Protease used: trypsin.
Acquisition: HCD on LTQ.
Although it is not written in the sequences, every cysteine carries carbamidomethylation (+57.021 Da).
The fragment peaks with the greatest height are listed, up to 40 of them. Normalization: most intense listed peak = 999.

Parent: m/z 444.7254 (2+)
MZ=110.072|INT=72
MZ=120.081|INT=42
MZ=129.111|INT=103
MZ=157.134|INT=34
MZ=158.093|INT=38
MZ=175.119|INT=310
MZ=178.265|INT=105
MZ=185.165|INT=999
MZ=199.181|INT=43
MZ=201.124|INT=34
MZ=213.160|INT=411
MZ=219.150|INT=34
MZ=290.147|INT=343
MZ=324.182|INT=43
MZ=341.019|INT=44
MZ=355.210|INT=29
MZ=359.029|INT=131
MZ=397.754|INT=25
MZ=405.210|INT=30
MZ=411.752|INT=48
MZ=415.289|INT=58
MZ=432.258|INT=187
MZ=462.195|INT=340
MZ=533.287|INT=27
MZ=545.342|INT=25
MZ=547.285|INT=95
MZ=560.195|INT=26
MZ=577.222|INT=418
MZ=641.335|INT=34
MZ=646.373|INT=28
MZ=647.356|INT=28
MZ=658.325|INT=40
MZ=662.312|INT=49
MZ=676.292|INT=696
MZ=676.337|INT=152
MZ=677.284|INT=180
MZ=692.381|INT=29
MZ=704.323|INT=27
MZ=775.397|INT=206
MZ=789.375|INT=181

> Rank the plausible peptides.
VLVDGDDR
Assignment confidence: very likely, 90%
Close rivals: VIVDGDDR - long shot, 10%
The I/L forms fit the peaks equally well.

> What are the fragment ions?
185.17,a2
676.29,y6
577.22,y5
213.16,b2
290.15,y2
462.20,y4
175.12,y1
789.38,y7
158.09,y1-NH3
560.20,y5-NH3